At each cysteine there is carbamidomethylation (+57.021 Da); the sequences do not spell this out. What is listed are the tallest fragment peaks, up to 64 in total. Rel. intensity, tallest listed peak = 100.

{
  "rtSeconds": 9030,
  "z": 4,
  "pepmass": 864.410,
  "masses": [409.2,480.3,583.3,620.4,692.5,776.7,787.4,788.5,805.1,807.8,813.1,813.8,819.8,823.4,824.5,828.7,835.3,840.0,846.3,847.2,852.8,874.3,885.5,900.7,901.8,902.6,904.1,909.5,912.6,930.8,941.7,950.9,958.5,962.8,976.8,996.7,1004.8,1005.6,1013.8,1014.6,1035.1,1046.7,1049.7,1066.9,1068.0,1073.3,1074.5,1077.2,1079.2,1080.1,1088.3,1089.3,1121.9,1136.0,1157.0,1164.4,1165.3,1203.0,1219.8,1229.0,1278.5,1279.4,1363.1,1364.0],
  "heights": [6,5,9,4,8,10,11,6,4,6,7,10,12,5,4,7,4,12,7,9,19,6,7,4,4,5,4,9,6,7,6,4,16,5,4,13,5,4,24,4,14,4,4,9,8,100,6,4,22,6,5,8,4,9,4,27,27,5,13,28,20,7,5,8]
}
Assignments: 1073.3 y29^3+, 1229.0 y22^2+, 1164.4 y21^2+ or y10-NH3, 1013.8 y18^2+, 1079.2 y19^2+, 1278.5 y23^2+, 852.8 y23^3+, 958.5 y26^3+, 1035.1 y28^3+, 996.7 y27^3+, 1219.8 y22-H2O^2+, 819.8 y22^3+, 787.4 b7, 776.7 y21^3+, 909.5 y25^3+, 1136.0 y20^2+, 583.3 b5, 409.2 y3, 912.6 y16^2+, 788.5 b7 iso1, 941.7 b17^2+, 480.3 y4
Peptide: [Delta:H(2)C(2)]-VLNDDFGLVEGLMTTIHAYTGDQNTQDAPHR, probability 0.80
Measured neutral mass: 3453.611 Da

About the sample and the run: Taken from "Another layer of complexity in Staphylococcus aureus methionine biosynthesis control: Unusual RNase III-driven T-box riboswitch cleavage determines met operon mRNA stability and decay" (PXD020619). Species of origin: Staphylococcus aureus subsp. aureus str. Newman. Proteolytic enzyme: trypsin. Acquired with CID fragmentation. MS2 resolution: low (0.5 m/z tolerance).